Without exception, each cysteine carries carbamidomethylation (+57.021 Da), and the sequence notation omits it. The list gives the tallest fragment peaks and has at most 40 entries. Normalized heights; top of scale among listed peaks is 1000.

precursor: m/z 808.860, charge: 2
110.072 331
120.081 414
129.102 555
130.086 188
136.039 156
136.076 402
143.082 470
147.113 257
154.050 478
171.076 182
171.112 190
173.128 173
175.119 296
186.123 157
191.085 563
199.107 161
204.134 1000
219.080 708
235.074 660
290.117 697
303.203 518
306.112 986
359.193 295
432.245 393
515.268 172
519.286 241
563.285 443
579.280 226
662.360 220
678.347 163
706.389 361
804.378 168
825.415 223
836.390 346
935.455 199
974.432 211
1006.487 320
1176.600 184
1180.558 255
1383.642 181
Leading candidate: SMAMNEQFVM(ox)EVGK
Confidence: 50%
Competing matches: SMAM(ox)NEQFVMEVGK (35%); SM(ox)AMNEQFVMEVGK (15%)
Protein's organism: Mus musculus
Neutral mass: 1615.705 Da
Annotated peaks for the first candidate: 204.134: y2 | 219.080: b2 | 290.117: b3 | 191.085: a2 | 129.102: y1-H2O | 303.203: y3 | 120.081: imm. F | 432.245: y4 | 147.113: y1 | 579.280: y5 | 825.415: y7 | 130.086: y1-NH3 | 678.347: y6 | 186.123: y2-H2O

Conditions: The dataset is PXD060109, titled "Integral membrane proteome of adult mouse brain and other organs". The biological material was derived from Mus musculus. The protease used was trypsin.